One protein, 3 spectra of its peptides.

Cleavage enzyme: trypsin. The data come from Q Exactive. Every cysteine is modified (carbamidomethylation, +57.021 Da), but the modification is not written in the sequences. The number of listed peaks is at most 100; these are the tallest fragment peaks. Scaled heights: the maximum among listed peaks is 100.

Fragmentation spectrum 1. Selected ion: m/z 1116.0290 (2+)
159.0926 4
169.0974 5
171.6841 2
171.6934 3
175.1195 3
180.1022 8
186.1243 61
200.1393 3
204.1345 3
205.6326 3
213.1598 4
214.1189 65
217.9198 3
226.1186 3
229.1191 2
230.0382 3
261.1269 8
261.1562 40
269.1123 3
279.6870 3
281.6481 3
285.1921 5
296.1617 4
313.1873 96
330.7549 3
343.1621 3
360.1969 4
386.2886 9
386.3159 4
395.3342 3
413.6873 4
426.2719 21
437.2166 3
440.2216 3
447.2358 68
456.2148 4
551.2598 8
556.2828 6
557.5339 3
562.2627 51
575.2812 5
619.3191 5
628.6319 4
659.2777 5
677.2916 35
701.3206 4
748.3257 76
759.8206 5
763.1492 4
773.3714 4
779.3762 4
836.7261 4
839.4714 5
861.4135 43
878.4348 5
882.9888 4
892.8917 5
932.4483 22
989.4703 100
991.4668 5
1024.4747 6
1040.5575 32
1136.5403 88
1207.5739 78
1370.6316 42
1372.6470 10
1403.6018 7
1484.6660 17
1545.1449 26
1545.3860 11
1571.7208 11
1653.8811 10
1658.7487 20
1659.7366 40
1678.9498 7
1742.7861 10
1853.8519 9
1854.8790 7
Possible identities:
1. NVVLM[Oxidation]SSNYAFGALADDWGGK (very strong)
Fragment matches: 204.1345 y2 +GK | 261.1562 y3 +G | 447.2358 y4 +W | 562.2627 y5 +D | 677.2916 y6 +D | 748.3257 y7 +A | 932.4483 y9 +AL | 989.4703 y10 +G | 1136.5403 y11 +F | 1207.5739 y12 +A | 1571.7208 y15 +SNY | 1658.7487 y16 +S | 214.1189 b2 +NV | 313.1873 b3 +V | 426.2719 b4 +L | 861.4135 b8 | 1024.4747 b9 +Y | 1370.6316 b13 | 659.2777 y6-H2O | 1854.8790 y18-CH4SO | 296.1617 b3-NH3 | 556.2828 b5-NH3 | 186.1243 a2 | 285.1921 a3 | 213.1598 VL internal | 261.1269 LM[Oxidation] internal | 360.1969 VLM[Oxidation] internal | 159.0926 imm(W)

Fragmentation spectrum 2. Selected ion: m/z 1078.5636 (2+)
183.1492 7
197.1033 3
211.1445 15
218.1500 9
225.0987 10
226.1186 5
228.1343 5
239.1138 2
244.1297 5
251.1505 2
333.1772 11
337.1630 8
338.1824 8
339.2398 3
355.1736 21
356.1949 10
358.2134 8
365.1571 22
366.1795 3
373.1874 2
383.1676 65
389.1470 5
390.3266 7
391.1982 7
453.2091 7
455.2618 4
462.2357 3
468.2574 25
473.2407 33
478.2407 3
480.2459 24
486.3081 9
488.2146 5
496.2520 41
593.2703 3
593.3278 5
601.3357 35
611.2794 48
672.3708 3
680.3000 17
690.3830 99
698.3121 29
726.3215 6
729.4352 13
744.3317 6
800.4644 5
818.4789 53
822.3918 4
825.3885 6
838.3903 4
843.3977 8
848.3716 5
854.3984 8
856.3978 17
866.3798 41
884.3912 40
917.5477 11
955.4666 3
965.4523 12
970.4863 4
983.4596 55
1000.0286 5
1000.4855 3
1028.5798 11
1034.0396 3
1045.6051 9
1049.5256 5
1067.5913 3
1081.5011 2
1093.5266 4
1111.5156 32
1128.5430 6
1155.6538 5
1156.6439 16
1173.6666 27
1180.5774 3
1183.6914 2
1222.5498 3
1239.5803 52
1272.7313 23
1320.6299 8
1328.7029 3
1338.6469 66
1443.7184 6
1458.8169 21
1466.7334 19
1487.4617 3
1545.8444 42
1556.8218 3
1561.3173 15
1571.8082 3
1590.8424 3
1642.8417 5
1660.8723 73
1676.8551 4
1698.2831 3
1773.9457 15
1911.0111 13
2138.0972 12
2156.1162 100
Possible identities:
1. SASHIDSWVQQVKPIFDKA (very strong)
Fragment matches: 218.1500 y2 +KA | 333.1772 y3 +D | 480.2459 y4 +F | 593.3278 y5 +I | 690.3830 y6 +P | 818.4789 y7 +K | 917.5477 y8 +V | 1045.6051 y9 +Q | 1173.6666 y10 +Q | 1272.7313 y11 +V | 1458.8169 y12 +W | 1545.8444 y13 +S | 1660.8723 y14 +D | 1773.9457 y15 +I | 1911.0111 y16 +H | 383.1676 b4 | 496.2520 b5 +I | 611.2794 b6 +D | 698.3121 b7 +S | 884.3912 b8 +W | 983.4596 b9 +V | 1111.5156 b10 +Q | 1239.5803 b11 +Q | 1338.6469 b12 +V | 1466.7334 b13 +K | 1034.0396 b18 2+ | 462.2357 y4-H2O | 672.3708 y6-H2O | 800.4644 y7-H2O | 1028.5798 y9-NH3 | 1155.6538 y10-H2O | 1156.6439 y10-NH3 | 365.1571 b4-H2O | 478.2407 b5-H2O | 593.2703 b6-H2O | 680.3000 b7-H2O | 866.3798 b8-H2O | 965.4523 b9-H2O | 1222.5498 b11-NH3 | 1320.6299 b12-H2O | 355.1736 a4 | 468.2574 a5 | 856.3978 a8 | 955.4666 a9 | 2156.1162 parent | 183.1492 PI-CO internal | 197.1033 SH-CO internal | 211.1445 PI internal | 225.0987 SH internal | 228.1343 VQ internal | 244.1297 DK internal | 251.1505 HI internal | 338.1824 SHI internal | 339.2398 KPI internal | 356.1949 VQQ internal | 358.2134 PIF internal | 366.1795 HID internal | 373.1874 SWV internal | 389.1470 DSW internal | 391.1982 FDK internal | 453.2091 SHID internal | 455.2618 VQQV internal | 473.2407 PIFD internal | 486.3081 KPIF internal | 488.2146 DSWV internal | 601.3357 PIFDK internal

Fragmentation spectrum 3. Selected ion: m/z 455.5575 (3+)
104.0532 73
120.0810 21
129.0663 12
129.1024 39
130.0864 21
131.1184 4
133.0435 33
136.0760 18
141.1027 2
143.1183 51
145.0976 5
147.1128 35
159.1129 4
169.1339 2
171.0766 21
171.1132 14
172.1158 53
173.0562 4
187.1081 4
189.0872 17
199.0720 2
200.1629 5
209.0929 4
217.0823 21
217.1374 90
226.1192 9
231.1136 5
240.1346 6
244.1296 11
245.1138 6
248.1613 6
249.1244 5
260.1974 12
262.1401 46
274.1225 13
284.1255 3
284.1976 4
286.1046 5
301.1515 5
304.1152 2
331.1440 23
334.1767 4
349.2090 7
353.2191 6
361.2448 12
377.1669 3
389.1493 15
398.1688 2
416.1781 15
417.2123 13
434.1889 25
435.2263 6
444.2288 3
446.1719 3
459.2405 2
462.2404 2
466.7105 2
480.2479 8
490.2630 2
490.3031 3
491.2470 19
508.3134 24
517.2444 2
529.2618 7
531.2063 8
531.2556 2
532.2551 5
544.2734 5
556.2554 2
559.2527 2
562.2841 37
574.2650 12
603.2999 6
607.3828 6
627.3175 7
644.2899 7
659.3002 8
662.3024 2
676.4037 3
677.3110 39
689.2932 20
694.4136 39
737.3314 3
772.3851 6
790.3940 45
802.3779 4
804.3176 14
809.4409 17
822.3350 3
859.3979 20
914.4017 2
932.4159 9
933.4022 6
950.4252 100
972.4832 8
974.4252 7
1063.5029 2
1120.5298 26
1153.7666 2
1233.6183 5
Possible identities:
1. MLGLCLDKGDDK (very strong)
Fragment matches: 147.1128 y1 +K | 262.1401 y2 +D | 377.1669 y3 +D | 189.0872 y3 2+ | 434.1889 y4 +G | 562.2841 y5 +K | 677.3110 y6 +D | 790.3940 y7 +L | 950.4252 y8 +C | 1063.5029 y9 +L | 532.2551 y9 2+ | 1120.5298 y10 +G | 1233.6183 y11 +L | 129.1024 y1-H2O | 130.0864 y1-NH3 | 244.1296 y2-H2O | 245.1138 y2-NH3 | 416.1781 y4-H2O | 544.2734 y5-H2O | 659.3002 y6-H2O | 772.3851 y7-H2O | 932.4159 y8-H2O | 933.4022 y8-NH3 | 466.7105 y8-H2O 2+ | 217.1374 a2 | 143.1183 LG-CO internal | 171.1132 LG internal | 173.0562 GD internal | 274.1225 LC internal | 284.1976 LGL internal | 301.1515 DKG internal | 331.1440 GLC internal | 389.1493 CLD internal | 444.2288 LGLC internal | 517.2444 CLDK internal | 104.0532 imm(M) | 133.0435 imm(C(cam))
Another precursor seems to contribute: TDSVFTIK, charge 2, m/z 455.75; its peaks: 217.0823 b2 | 260.1974 y2 | 304.1152 b3 | 361.2448 y3 | 508.3134 y4 | 607.3828 y5 | 694.4136 y6 | 809.4409 y7

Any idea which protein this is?
Flavodoxin (FUT82_06030, A0A0B7GVF8, Treponema phagedenis).

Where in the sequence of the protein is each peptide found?
NVVLMSSNYAFGALADDWGGK (46-66), MLGLCLDKGDDK (135-146), SASHIDSWVQQVKPIFDKA (147-165).

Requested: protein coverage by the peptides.
The coverage comes to 52 of 165 residues, or 32%.